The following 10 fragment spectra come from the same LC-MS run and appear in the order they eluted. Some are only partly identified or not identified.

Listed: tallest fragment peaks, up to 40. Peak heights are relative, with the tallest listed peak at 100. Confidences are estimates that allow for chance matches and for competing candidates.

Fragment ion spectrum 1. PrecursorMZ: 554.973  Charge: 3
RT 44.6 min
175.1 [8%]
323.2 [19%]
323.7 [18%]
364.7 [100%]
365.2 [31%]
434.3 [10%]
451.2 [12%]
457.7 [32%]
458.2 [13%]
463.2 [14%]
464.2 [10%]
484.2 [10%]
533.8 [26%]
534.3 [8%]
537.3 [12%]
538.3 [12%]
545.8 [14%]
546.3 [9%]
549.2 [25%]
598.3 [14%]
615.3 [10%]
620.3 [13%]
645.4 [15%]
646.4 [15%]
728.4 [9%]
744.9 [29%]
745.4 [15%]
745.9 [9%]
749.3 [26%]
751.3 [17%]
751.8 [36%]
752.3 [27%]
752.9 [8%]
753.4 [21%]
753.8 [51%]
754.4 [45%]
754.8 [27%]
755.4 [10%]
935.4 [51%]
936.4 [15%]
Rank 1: (+304.21)-Q(+0.98)SVEADINGLRR (secure, 98%)
Peak labels:
175.1 [8%] (y(1))
323.2 [19%] (unassigned)
323.7 [18%] (unassigned)
364.7 [100%] (y(6)^2+)
365.2 [31%] (unassigned)
434.3 [10%] (b(1))
451.2 [12%] (unassigned)
457.7 [32%] (y(8)^2+)
458.2 [13%] (unassigned)
463.2 [14%] (unassigned)
464.2 [10%] (unassigned)
484.2 [10%] (y(4)-NH3)
533.8 [26%] (unassigned)
534.3 [8%] (unassigned)
537.3 [12%] (unassigned)
538.3 [12%] (unassigned)
545.8 [14%] (unassigned)
546.3 [9%] (unassigned)
549.2 [25%] (prec-H2O^3+)
598.3 [14%] (y(5)-NH3)
615.3 [10%] (y(5))
620.3 [13%] (b(3))
645.4 [15%] (unassigned)
646.4 [15%] (unassigned)
728.4 [9%] (y(6))
744.9 [29%] (b(11)^2+)
745.4 [15%] (unassigned)
745.9 [9%] (unassigned)
749.3 [26%] (b(4))
751.3 [17%] (unassigned)
751.8 [36%] (unassigned)
752.3 [27%] (unassigned)
752.9 [8%] (unassigned)
753.4 [21%] (unassigned)
753.8 [51%] (unassigned)
754.4 [45%] (unassigned)
754.8 [27%] (unassigned)
755.4 [10%] (unassigned)
935.4 [51%] (b(6))
936.4 [15%] (b(6) iso1)

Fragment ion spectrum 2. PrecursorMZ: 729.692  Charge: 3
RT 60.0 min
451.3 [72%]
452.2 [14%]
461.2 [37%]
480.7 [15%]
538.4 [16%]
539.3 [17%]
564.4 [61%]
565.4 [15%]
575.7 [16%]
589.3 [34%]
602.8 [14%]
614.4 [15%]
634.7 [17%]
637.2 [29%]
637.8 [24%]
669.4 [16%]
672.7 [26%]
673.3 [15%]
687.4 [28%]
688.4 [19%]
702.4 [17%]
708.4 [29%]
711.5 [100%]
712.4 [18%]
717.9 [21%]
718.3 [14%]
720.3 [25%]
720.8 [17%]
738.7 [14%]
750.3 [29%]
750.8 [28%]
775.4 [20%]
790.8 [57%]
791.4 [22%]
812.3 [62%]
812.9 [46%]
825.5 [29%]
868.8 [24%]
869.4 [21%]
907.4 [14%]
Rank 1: (+304.21)-N(+0.98)GVQAM(+15.99)VEFDSVQSAQR (uncertain, 55%)
Peak labels:
451.3 [72%] (unassigned)
452.2 [14%] (unassigned)
461.2 [37%] (y(4))
480.7 [15%] (unassigned)
538.4 [16%] (unassigned)
539.3 [17%] (unassigned)
564.4 [61%] (unassigned)
565.4 [15%] (unassigned)
575.7 [16%] (unassigned)
589.3 [34%] (y(5))
602.8 [14%] (unassigned)
614.4 [15%] (unassigned)
634.7 [17%] (unassigned)
637.2 [29%] (unassigned)
637.8 [24%] (unassigned)
669.4 [16%] (unassigned)
672.7 [26%] (unassigned)
673.3 [15%] (unassigned)
687.4 [28%] (unassigned)
688.4 [19%] (y(6))
702.4 [17%] (unassigned)
708.4 [29%] (unassigned)
711.5 [100%] (unassigned)
712.4 [18%] (unassigned)
717.9 [21%] (unassigned)
718.3 [14%] (unassigned)
720.3 [25%] (unassigned)
720.8 [17%] (unassigned)
738.7 [14%] (unassigned)
750.3 [29%] (b(11)^2+)
750.8 [28%] (unassigned)
775.4 [20%] (y(7) or b(5))
790.8 [57%] (b(12)-H2O^2+)
791.4 [22%] (unassigned)
812.3 [62%] (unassigned)
812.9 [46%] (unassigned)
825.5 [29%] (unassigned)
868.8 [24%] (unassigned)
869.4 [21%] (unassigned)
907.4 [14%] (b(14)^2+)

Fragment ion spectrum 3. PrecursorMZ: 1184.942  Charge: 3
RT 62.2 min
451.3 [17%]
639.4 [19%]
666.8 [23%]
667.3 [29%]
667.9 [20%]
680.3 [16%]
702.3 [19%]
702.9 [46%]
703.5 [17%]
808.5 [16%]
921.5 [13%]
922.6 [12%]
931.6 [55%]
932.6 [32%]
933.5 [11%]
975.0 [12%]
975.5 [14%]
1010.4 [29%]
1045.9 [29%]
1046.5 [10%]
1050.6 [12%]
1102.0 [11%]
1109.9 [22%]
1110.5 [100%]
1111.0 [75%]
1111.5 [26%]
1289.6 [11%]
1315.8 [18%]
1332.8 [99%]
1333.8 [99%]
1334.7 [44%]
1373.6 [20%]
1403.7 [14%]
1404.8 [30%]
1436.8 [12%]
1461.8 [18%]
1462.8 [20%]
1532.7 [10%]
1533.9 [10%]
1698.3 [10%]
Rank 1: (+304.21)-IRLEDGQTADGQTEEAAEPGEQLQTQK(+304.21) isolated at M+2 (uncertain, 40%) / (+304.21)-IRLEDGQTADGQ(+0.98)TEEAAEPGEQLQTQK(+304.21) isolated at M+1 (outside chance, 30%) / (+304.21)-IRLEDGQ(+0.98)TADGQTEEAAEPGEQLQTQK(+304.21) isolated at M+1 (outside chance, 10%) / (+304.21)-IRLEDGQTADGQTEEAAEPGEQ(+0.98)LQTQK(+304.21) isolated at M+1 (outside chance, 5%)
Peak labels, assuming the first:
451.3 [17%] (y(1))
639.4 [19%] (unassigned)
666.8 [23%] (y(9)^2+)
667.3 [29%] (unassigned)
667.9 [20%] (unassigned)
680.3 [16%] (y(3))
702.3 [19%] (b(10)^2+)
702.9 [46%] (unassigned)
703.5 [17%] (unassigned)
808.5 [16%] (y(4))
921.5 [13%] (y(5))
922.6 [12%] (unassigned)
931.6 [55%] (y(14)^2+ or b(5))
932.6 [32%] (unassigned)
933.5 [11%] (unassigned)
975.0 [12%] (b(15)^2+)
975.5 [14%] (unassigned)
1010.4 [29%] (b(16)^2+)
1045.9 [29%] (unassigned)
1046.5 [10%] (y(16)^2+)
1050.6 [12%] (unassigned)
1102.0 [11%] (unassigned)
1109.9 [22%] (unassigned)
1110.5 [100%] (b(18)^2+)
1111.0 [75%] (unassigned)
1111.5 [26%] (unassigned)
1289.6 [11%] (unassigned)
1315.8 [18%] (b(22)^2+ or y(9)-NH3)
1332.8 [99%] (y(9))
1333.8 [99%] (y(9) iso1)
1334.7 [44%] (unassigned)
1373.6 [20%] (unassigned)
1403.7 [14%] (b(10))
1404.8 [30%] (unassigned)
1436.8 [12%] (unassigned)
1461.8 [18%] (y(10))
1462.8 [20%] (y(10) iso1)
1532.7 [10%] (y(11))
1533.9 [10%] (y(11) iso1)
1698.3 [10%] (unassigned)

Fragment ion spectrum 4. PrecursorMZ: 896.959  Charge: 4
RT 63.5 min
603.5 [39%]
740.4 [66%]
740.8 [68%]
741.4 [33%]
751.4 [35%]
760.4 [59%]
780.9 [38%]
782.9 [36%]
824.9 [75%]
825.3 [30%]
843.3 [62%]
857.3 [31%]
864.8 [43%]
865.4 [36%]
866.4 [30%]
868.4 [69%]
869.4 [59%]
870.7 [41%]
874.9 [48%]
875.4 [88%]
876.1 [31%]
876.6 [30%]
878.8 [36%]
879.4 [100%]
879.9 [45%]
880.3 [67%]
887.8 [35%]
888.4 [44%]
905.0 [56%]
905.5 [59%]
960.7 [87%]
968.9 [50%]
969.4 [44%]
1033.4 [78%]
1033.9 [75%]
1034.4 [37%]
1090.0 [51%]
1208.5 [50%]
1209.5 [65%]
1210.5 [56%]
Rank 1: SEPVK(+304.21)EESSELEQPFAQDTSSVGPDRK(+304.21) (probable, 90%)
Peak labels:
603.5 [39%] (unassigned)
740.4 [66%] (unassigned)
740.8 [68%] (unassigned)
741.4 [33%] (unassigned)
751.4 [35%] (unassigned)
760.4 [59%] (unassigned)
780.9 [38%] (unassigned)
782.9 [36%] (unassigned)
824.9 [75%] (unassigned)
825.3 [30%] (b(12)^2+)
843.3 [62%] (unassigned)
857.3 [31%] (unassigned)
864.8 [43%] (unassigned)
865.4 [36%] (unassigned)
866.4 [30%] (unassigned)
868.4 [69%] (unassigned)
869.4 [59%] (unassigned)
870.7 [41%] (unassigned)
874.9 [48%] (unassigned)
875.4 [88%] (unassigned)
876.1 [31%] (unassigned)
876.6 [30%] (unassigned)
878.8 [36%] (unassigned)
879.4 [100%] (unassigned)
879.9 [45%] (unassigned)
880.3 [67%] (unassigned)
887.8 [35%] (unassigned)
888.4 [44%] (unassigned)
905.0 [56%] (unassigned)
905.5 [59%] (y(14)^2+)
960.7 [87%] (unassigned)
968.9 [50%] (y(15)^2+)
969.4 [44%] (unassigned)
1033.4 [78%] (y(16)^2+)
1033.9 [75%] (unassigned)
1034.4 [37%] (unassigned)
1090.0 [51%] (y(17)^2+)
1208.5 [50%] (unassigned)
1209.5 [65%] (unassigned)
1210.5 [56%] (unassigned)

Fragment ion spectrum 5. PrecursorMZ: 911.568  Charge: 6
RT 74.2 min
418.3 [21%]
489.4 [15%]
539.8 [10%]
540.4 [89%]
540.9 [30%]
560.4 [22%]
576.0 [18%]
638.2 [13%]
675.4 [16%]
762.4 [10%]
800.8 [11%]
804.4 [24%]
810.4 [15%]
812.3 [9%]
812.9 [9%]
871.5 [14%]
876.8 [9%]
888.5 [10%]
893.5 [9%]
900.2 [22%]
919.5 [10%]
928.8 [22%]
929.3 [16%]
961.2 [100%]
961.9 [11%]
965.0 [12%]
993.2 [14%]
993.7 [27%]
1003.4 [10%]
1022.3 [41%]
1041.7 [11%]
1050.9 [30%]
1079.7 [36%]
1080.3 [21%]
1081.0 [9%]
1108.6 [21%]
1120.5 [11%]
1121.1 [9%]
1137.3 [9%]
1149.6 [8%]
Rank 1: (+304.21)-LAADEDDDDDDEEDDDEDDDDDDFDDEEAEEK(+304.21)APVK(+304.21)K(+304.21) isolated at M+1 (probable, 90%)
Peak labels:
418.3 [21%] (b(1))
489.4 [15%] (b(2))
539.8 [10%] (unassigned)
540.4 [89%] (y(4)^2+)
540.9 [30%] (unassigned)
560.4 [22%] (b(3))
576.0 [18%] (y(5)^2+)
638.2 [13%] (unassigned)
675.4 [16%] (b(4))
762.4 [10%] (unassigned)
800.8 [11%] (unassigned)
804.4 [24%] (b(5))
810.4 [15%] (unassigned)
812.3 [9%] (unassigned)
812.9 [9%] (unassigned)
871.5 [14%] (unassigned)
876.8 [9%] (unassigned)
888.5 [10%] (unassigned)
893.5 [9%] (unassigned)
900.2 [22%] (unassigned)
919.5 [10%] (b(6))
928.8 [22%] (unassigned)
929.3 [16%] (unassigned)
961.2 [100%] (unassigned)
961.9 [11%] (unassigned)
965.0 [12%] (unassigned)
993.2 [14%] (unassigned)
993.7 [27%] (unassigned)
1003.4 [10%] (unassigned)
1022.3 [41%] (unassigned)
1041.7 [11%] (unassigned)
1050.9 [30%] (unassigned)
1079.7 [36%] (y(4))
1080.3 [21%] (unassigned)
1081.0 [9%] (unassigned)
1108.6 [21%] (unassigned)
1120.5 [11%] (unassigned)
1121.1 [9%] (unassigned)
1137.3 [9%] (unassigned)
1149.6 [8%] (b(8))

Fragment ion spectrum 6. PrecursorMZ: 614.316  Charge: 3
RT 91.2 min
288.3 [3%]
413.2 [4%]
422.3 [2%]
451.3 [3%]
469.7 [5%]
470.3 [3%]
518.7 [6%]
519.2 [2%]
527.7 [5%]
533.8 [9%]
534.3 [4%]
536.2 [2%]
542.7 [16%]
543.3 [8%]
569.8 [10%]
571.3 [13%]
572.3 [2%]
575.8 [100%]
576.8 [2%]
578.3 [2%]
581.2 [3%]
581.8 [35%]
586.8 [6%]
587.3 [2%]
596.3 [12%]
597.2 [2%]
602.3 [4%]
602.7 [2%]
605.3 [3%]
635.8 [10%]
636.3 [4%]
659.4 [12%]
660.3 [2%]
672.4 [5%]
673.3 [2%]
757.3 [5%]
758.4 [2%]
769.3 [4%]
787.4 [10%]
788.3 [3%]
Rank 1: (+304.21)-ATS(+79.97)LPSLDTPGELR (uncertain, 55%) / (+304.21)-AT(+79.97)SLPSLDTPGELR (outside chance, 25%) / (+304.21)-ATSLPS(+79.97)LDTPGELR (outside chance, 5%)
Peak labels, assuming the first:
288.3 [3%] (y(2))
413.2 [4%] (unassigned)
422.3 [2%] (unassigned)
451.3 [3%] (unassigned)
469.7 [5%] (unassigned)
470.3 [3%] (unassigned)
518.7 [6%] (unassigned)
519.2 [2%] (unassigned)
527.7 [5%] (unassigned)
533.8 [9%] (y(10)-H2O^2+)
534.3 [4%] (unassigned)
536.2 [2%] (unassigned)
542.7 [16%] (y(10)^2+)
543.3 [8%] (unassigned)
569.8 [10%] (unassigned)
571.3 [13%] (y(5))
572.3 [2%] (y(5) iso1)
575.8 [100%] (unassigned)
576.8 [2%] (unassigned)
578.3 [2%] (unassigned)
581.2 [3%] (unassigned)
581.8 [35%] (prec-H3PO4^3+)
586.8 [6%] (b(9)-H3PO4^2+)
587.3 [2%] (unassigned)
596.3 [12%] (unassigned)
597.2 [2%] (unassigned)
602.3 [4%] (unassigned)
602.7 [2%] (unassigned)
605.3 [3%] (unassigned)
635.8 [10%] (b(9)^2+)
636.3 [4%] (unassigned)
659.4 [12%] (b(4)-H3PO4)
660.3 [2%] (b(4)-H3PO4 iso1)
672.4 [5%] (y(6))
673.3 [2%] (y(6) iso1)
757.3 [5%] (b(4))
758.4 [2%] (b(4) iso1)
769.3 [4%] (unassigned)
787.4 [10%] (y(7))
788.3 [3%] (y(7) iso1)

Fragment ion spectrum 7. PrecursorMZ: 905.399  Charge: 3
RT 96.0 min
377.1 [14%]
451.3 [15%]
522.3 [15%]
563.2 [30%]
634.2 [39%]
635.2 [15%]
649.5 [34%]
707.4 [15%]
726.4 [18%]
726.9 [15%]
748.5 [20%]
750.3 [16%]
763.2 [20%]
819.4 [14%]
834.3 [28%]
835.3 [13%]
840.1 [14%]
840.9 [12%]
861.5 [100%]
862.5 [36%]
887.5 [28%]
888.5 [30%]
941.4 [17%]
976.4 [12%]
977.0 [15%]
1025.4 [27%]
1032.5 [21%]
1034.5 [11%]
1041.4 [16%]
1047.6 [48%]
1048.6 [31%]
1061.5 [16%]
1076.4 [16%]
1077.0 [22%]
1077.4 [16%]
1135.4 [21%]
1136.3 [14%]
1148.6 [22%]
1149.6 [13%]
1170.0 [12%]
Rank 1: (+304.21)-DNLTLWTSDTQGDEAEAGEGGEN(+0.98) (uncertain, 50%) / (+304.21)-DNLTLWTSDTQ(+0.98)GDEAEAGEGGEN (outside chance, 15%)
Peak labels, assuming the first:
377.1 [14%] (y(4))
451.3 [15%] (unassigned)
522.3 [15%] (unassigned)
563.2 [30%] (y(6))
634.2 [39%] (y(7))
635.2 [15%] (y(7) iso1)
649.5 [34%] (unassigned)
707.4 [15%] (unassigned)
726.4 [18%] (unassigned)
726.9 [15%] (unassigned)
748.5 [20%] (b(4))
750.3 [16%] (unassigned)
763.2 [20%] (y(8))
819.4 [14%] (b(12)^2+)
834.3 [28%] (y(9))
835.3 [13%] (y(9) iso1)
840.1 [14%] (unassigned)
840.9 [12%] (unassigned)
861.5 [100%] (b(5))
862.5 [36%] (b(5) iso1)
887.5 [28%] (unassigned)
888.5 [30%] (unassigned)
941.4 [17%] (b(14)^2+)
976.4 [12%] (unassigned)
977.0 [15%] (b(15)^2+)
1025.4 [27%] (unassigned)
1032.5 [21%] (unassigned)
1034.5 [11%] (unassigned)
1041.4 [16%] (unassigned)
1047.6 [48%] (b(6))
1048.6 [31%] (b(6) iso1)
1061.5 [16%] (unassigned)
1076.4 [16%] (unassigned)
1077.0 [22%] (b(17)^2+)
1077.4 [16%] (unassigned)
1135.4 [21%] (y(12))
1136.3 [14%] (y(12) iso1)
1148.6 [22%] (b(7))
1149.6 [13%] (b(7) iso1)
1170.0 [12%] (b(19)^2+)

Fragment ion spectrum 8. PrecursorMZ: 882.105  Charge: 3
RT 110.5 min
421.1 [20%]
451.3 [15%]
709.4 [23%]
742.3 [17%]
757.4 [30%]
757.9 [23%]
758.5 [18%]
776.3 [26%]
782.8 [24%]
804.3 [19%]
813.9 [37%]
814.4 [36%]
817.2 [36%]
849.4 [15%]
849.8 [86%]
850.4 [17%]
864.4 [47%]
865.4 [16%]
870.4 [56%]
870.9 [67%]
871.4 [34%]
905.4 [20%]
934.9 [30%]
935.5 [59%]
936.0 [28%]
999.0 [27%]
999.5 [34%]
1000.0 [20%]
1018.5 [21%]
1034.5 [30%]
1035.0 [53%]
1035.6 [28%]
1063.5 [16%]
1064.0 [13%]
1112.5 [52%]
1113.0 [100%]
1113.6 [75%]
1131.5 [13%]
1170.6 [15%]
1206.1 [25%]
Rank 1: (+304.21)-FLNEHPGGEEVLLEQAGVDASE (probable, 90%)
Peak labels:
421.1 [20%] (y(4))
451.3 [15%] (unassigned)
709.4 [23%] (unassigned)
742.3 [17%] (unassigned)
757.4 [30%] (b(11)^2+)
757.9 [23%] (unassigned)
758.5 [18%] (unassigned)
776.3 [26%] (y(8))
782.8 [24%] (unassigned)
804.3 [19%] (unassigned)
813.9 [37%] (b(12)^2+)
814.4 [36%] (unassigned)
817.2 [36%] (unassigned)
849.4 [15%] (unassigned)
849.8 [86%] (unassigned)
850.4 [17%] (unassigned)
864.4 [47%] (unassigned)
865.4 [16%] (unassigned)
870.4 [56%] (unassigned)
870.9 [67%] (b(13)^2+)
871.4 [34%] (unassigned)
905.4 [20%] (y(9))
934.9 [30%] (unassigned)
935.5 [59%] (b(14)^2+)
936.0 [28%] (unassigned)
999.0 [27%] (unassigned)
999.5 [34%] (b(15)^2+)
1000.0 [20%] (unassigned)
1018.5 [21%] (y(10))
1034.5 [30%] (unassigned)
1035.0 [53%] (b(16)^2+)
1035.6 [28%] (unassigned)
1063.5 [16%] (b(17)^2+)
1064.0 [13%] (unassigned)
1112.5 [52%] (unassigned)
1113.0 [100%] (b(18)^2+)
1113.6 [75%] (unassigned)
1131.5 [13%] (y(11))
1170.6 [15%] (b(19)^2+)
1206.1 [25%] (b(20)^2+)

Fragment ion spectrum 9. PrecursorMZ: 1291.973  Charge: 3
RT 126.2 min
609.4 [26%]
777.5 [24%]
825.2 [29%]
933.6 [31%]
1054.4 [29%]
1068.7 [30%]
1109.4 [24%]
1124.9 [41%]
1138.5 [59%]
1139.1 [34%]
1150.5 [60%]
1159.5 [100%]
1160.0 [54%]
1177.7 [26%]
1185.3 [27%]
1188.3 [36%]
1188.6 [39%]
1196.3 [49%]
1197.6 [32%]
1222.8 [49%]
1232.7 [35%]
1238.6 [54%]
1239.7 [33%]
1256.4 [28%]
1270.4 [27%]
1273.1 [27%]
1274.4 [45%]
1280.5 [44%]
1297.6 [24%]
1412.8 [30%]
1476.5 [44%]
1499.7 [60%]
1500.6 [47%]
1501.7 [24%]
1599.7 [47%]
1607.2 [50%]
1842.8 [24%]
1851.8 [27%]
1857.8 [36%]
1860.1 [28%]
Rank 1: (+304.21)-DIENQYETQITQIEHEVSSSGQEVQ(+0.98)SSAK(+304.21) (uncertain, 50%) / (+304.21)-DIENQYETQITQIEHEVSSSGQ(+0.98)EVQSSAK(+304.21) (outside chance, 35%)
Peak labels, assuming the first:
609.4 [26%] (y(3))
777.5 [24%] (unassigned)
825.2 [29%] (y(5))
933.6 [31%] (unassigned)
1054.4 [29%] (y(17)^2+)
1068.7 [30%] (unassigned)
1109.4 [24%] (y(18)-H2O^2+ or y(18)-NH3^2+)
1124.9 [41%] (unassigned)
1138.5 [59%] (b(16)^2+)
1139.1 [34%] (unassigned)
1150.5 [60%] (unassigned)
1159.5 [100%] (unassigned)
1160.0 [54%] (unassigned)
1177.7 [26%] (unassigned)
1185.3 [27%] (unassigned)
1188.3 [36%] (b(17)^2+)
1188.6 [39%] (unassigned)
1196.3 [49%] (b(7))
1197.6 [32%] (unassigned)
1222.8 [49%] (b(18)-H2O^2+)
1232.7 [35%] (unassigned)
1238.6 [54%] (y(9))
1239.7 [33%] (y(9) iso1)
1256.4 [28%] (unassigned)
1270.4 [27%] (unassigned)
1273.1 [27%] (unassigned)
1274.4 [45%] (unassigned)
1280.5 [44%] (unassigned)
1297.6 [24%] (b(8))
1412.8 [30%] (y(11))
1476.5 [44%] (unassigned)
1499.7 [60%] (y(12))
1500.6 [47%] (y(12) iso1)
1501.7 [24%] (unassigned)
1599.7 [47%] (unassigned)
1607.2 [50%] (y(26)^2+)
1842.8 [24%] (unassigned)
1851.8 [27%] (unassigned)
1857.8 [36%] (unassigned)
1860.1 [28%] (unassigned)

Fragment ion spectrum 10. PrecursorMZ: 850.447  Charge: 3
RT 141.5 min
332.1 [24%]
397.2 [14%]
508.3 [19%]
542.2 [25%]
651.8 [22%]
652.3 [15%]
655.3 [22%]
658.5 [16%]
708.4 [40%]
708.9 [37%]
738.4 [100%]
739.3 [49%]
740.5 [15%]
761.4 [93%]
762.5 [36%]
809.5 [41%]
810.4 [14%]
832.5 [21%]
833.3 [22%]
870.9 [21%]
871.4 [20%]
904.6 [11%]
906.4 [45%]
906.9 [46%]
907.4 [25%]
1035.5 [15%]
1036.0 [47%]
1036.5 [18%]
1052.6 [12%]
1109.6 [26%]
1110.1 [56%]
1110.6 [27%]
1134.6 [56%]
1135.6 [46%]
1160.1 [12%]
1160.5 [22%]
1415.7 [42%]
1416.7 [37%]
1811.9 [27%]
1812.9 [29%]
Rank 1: (+304.21)-GTGLQPGEEELPDIAPPLVTPD (uncertain, 60%)
Peak labels:
332.1 [24%] (y(3))
397.2 [14%] (unassigned)
508.3 [19%] (unassigned)
542.2 [25%] (unassigned)
651.8 [22%] (b(10)^2+)
652.3 [15%] (unassigned)
655.3 [22%] (unassigned)
658.5 [16%] (unassigned)
708.4 [40%] (b(11)^2+)
708.9 [37%] (unassigned)
738.4 [100%] (y(7))
739.3 [49%] (y(7) iso1)
740.5 [15%] (unassigned)
761.4 [93%] (b(5))
762.5 [36%] (b(5) iso1)
809.5 [41%] (y(8))
810.4 [14%] (y(8) iso1)
832.5 [21%] (unassigned)
833.3 [22%] (unassigned)
870.9 [21%] (b(14)^2+)
871.4 [20%] (unassigned)
904.6 [11%] (y(9)-H2O)
906.4 [45%] (unassigned)
906.9 [46%] (b(15)^2+)
907.4 [25%] (unassigned)
1035.5 [15%] (unassigned)
1036.0 [47%] (unassigned)
1036.5 [18%] (unassigned)
1052.6 [12%] (unassigned)
1109.6 [26%] (b(19)^2+)
1110.1 [56%] (unassigned)
1110.6 [27%] (unassigned)
1134.6 [56%] (y(11))
1135.6 [46%] (y(11) iso1)
1160.1 [12%] (unassigned)
1160.5 [22%] (b(20)^2+)
1415.7 [42%] (b(11))
1416.7 [37%] (b(11) iso1)
1811.9 [27%] (b(15))
1812.9 [29%] (b(15) iso1)

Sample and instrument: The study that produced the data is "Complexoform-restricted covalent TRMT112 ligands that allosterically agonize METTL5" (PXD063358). Source organism: Homo sapiens. Ramos cells treated with competitors (50 µM, 3 h) then alkyne probes (10 µM, 1 h); lysate click-conjugated to biotin-azide, streptavidin-enriched, on-bead trypsin digest, TMT labelled, fractionated; C18 nanoLC, Orbitrap MS3-based TMT quantification. Sample details: strain: Ramos; material: cells; extract: streptavidin enrichment of probe-labelled proteins (protein-directed ABPP); method: TMT multiplex, MS3, Orbitrap; multiplexed conditions: DMSO or competitors FWG-1A, FWG-1B, FWG-2A, FWG-2B (50 µM, 3 h) followed by alkyne probes FWG-3A, FWG-3B, FWG-4A, FWG-4B (10 µM, 1 h); fraction: 04. Proteolysis: trypsin. Fragment ions were generated by CID. MS2 resolution: low (0.5 m/z tolerance).